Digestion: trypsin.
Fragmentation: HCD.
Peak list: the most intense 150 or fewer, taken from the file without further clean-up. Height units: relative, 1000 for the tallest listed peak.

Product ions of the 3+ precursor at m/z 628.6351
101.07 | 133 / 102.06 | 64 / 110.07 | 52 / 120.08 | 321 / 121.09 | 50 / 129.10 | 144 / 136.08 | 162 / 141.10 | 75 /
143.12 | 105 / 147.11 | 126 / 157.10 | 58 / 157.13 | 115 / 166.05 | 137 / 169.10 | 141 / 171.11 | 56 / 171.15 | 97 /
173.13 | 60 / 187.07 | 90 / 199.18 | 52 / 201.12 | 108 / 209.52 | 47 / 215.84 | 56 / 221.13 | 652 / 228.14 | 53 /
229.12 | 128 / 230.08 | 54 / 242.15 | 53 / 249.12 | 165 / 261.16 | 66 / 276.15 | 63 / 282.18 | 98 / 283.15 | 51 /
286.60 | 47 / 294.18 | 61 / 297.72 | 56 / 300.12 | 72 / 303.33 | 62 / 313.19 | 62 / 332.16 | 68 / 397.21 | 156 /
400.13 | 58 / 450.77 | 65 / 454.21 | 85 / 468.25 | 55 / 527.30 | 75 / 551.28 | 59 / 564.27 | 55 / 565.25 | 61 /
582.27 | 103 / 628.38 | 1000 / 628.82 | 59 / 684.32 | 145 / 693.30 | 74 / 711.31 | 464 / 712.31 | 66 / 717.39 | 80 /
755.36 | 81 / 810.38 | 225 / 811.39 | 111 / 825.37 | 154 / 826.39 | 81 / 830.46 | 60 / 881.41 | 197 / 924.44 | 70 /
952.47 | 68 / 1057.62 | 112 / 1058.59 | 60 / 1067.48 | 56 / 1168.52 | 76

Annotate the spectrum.
147.11 is y1, 294.18 is y2, 454.21 is y3, 582.27 is y4, 711.31 is y5, 810.38 is y6, 881.41 is y7, 952.47 is y8, 1067.48 is y9, 1168.52 is y10, 249.12 is b2, 129.10 is y1-H2O, 693.30 is y5-H2O, 221.13 is a2, 141.10 is PA-CO internal, 143.12 is AV-CO internal, 169.10 is PA internal, 171.11 is AV internal, 187.07 is DA internal, 201.12 is LD-CO internal, 229.12 is LD internal, 242.15 is AAV internal, 282.18 is PAL internal, 397.21 is PALD internal, 468.25 is PALDA internal, 101.07 is Imm-Q, 102.06 is Imm-E, 120.08 is Imm-F, 121.09 is Imm-F 13C, 712.31 is y5 13C, 811.39 is y6 13C

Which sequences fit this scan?
TFPALDATDAAVEQC(+57.02)FK
P(correct): 99%

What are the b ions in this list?
b2.

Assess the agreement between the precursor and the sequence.
Compared with the calculated m/z (628.6330), the error amounts to +3.4 ppm.